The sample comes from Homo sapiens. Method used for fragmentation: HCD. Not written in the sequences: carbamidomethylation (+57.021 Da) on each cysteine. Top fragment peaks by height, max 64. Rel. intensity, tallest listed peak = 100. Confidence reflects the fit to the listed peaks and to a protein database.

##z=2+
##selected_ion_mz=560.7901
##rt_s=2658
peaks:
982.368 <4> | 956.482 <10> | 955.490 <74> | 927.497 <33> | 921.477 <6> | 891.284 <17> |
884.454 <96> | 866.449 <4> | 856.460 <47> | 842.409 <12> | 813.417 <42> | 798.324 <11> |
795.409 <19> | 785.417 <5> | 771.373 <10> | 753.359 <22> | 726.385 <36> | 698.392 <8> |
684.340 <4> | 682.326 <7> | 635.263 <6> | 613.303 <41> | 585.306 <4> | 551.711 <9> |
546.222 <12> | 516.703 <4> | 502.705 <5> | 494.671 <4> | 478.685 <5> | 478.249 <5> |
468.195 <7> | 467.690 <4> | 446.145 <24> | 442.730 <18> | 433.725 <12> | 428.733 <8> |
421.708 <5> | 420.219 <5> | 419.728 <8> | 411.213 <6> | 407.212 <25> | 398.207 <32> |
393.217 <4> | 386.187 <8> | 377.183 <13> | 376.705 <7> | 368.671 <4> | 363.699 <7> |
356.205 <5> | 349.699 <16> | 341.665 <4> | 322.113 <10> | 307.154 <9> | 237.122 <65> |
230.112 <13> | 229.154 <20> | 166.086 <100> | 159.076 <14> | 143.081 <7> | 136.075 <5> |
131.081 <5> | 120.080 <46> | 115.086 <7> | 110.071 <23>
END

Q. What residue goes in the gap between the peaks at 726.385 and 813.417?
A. The gap comes to 87.032. The residue that fits is serine (S), residue mass 87.032.

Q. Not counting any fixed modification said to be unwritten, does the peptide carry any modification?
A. Modified: yes (acetylation on the N-terminus).

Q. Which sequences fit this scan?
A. [Acetyl]-PPASLQYRF (prob. 90%); else AQRQEISAAF (prob. 5%)
The evidence is split between these peptides.

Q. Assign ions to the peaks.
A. 120.080 is F immonium | 131.081 is internal AS-CO | 136.075 is Y immonium | 159.076 is internal AS | 166.086 is y1 | 237.122 is b2 | 307.154 is y4^2 | 363.699 is y5^2 | 377.183 is b4-H2O | 398.207 is y6-H2O^2 | 407.212 is y6^2 | 433.725 is y7-H2O^2 | 442.730 is y7^2 | 478.249 is b8^2 | 613.303 is y4 | 726.385 is y5 | 795.409 is y6-H2O | 813.417 is y6 | 866.449 is y7-H2O | 884.454 is y7 | 927.497 is a8 | 955.490 is b8

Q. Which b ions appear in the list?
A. b2 and b8.

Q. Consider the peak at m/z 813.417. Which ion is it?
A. The peak at m/z 813.417 comes from y6, that is, the last 6 residues (SLQYRF), charge 1+.

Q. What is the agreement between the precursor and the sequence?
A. The error is -5.0 ppm, given a calculated m/z of 560.7929.